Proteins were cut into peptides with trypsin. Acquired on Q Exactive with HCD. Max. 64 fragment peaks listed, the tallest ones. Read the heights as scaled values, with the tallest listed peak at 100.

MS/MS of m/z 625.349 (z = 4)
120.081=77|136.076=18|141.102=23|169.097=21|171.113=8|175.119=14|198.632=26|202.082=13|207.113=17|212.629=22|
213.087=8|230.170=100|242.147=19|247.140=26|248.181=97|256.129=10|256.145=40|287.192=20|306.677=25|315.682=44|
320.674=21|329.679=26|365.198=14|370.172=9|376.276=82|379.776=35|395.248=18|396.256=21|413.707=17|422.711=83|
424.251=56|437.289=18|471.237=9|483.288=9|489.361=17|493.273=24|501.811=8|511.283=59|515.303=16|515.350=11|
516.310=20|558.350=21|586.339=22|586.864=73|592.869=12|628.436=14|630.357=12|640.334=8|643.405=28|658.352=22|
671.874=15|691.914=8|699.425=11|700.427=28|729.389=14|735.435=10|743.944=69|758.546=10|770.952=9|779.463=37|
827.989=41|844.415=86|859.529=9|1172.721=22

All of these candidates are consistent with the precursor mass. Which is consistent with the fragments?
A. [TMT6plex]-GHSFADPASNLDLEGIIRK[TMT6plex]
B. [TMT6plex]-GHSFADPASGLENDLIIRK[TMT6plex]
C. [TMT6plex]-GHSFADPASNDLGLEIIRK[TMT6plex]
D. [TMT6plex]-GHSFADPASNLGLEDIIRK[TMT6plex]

Select D ([TMT6plex]-GHSFADPASNLGLEDIIRK[TMT6plex]). Matches (b and y ions) = 22 for A, 19 for B, 20 for C and 25 for D.

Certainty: 99%
Interpreted peaks:
  120.081 immonium F
  141.102 int(PA-CO)
  169.097 int(PA)
  171.113 int(LG)
  202.082 int(SN)
  212.629 b2^2
  213.087 int(DP)
  230.170 tag ion
  247.140 b3-H2O^2
  256.129 int(PAS)
  256.145 b3^2
  287.192 b1
  320.674 b4-H2O^2
  329.679 b4^2
  365.198 b5^2
  370.172 int(PASN)
  376.276 y1
  379.776 y4^2
  396.256 a2
  413.707 b6-H2O^2
  422.711 b6^2
  424.251 b2
  437.289 y5^2
  471.237 b7^2
  483.288 a3
  493.273 b3-H2O
  501.811 y6^2
  511.283 b3
  515.350 y2-NH3
  558.350 y7^2
  586.864 y8^2
  628.436 y3-NH3
  630.357 a4
  640.334 b4-H2O
  643.405 y9^2
  658.352 b4
  691.914 y10-NH3^2
  700.427 y10^2
  729.389 b5
  735.435 y11-NH3^2
  743.944 y11^2
  758.546 y4
  770.952 y12-NH3^2
  779.463 y12^2
  827.989 y13^2
  844.415 b6
  1172.721 y8